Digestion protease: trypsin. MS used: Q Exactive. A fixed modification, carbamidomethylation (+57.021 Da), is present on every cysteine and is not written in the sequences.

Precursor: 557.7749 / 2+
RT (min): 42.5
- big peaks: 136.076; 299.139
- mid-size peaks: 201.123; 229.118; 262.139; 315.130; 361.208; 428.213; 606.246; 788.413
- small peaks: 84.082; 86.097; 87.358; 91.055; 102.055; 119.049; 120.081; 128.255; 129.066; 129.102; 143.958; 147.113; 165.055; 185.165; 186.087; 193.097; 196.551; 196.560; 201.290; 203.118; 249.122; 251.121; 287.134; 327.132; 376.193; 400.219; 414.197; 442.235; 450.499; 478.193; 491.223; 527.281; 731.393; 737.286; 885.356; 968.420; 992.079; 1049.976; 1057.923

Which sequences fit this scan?
YYGGAEIVDK
How sure: high, 99%

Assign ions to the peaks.
| m/z | ion |
|---|---|
| 147.113 | y1+ +K |
| 262.139 | y2+ +D |
| 361.208 | y3+ +V |
| 731.393 | y7+ |
| 788.413 | y8+ +G |
| 327.132 | b2+ +YY |
| 129.102 | y1-H2O+ |
| 299.139 | a2+ |
| 129.066 | internal GA |
| 186.087 | internal GGA |
| 315.130 | internal GGAE |
| 84.082 | K-NH3 immonium |
| 86.097 | L/I immonium |
| 102.055 | E immonium |
| 136.076 | Y immonium |
Likely interfering peptide: VEFMDDSNR [z=2] - b2+ 229.118, y3+ 376.193, y4+ 491.223, y5+ 606.246, y6+ 737.286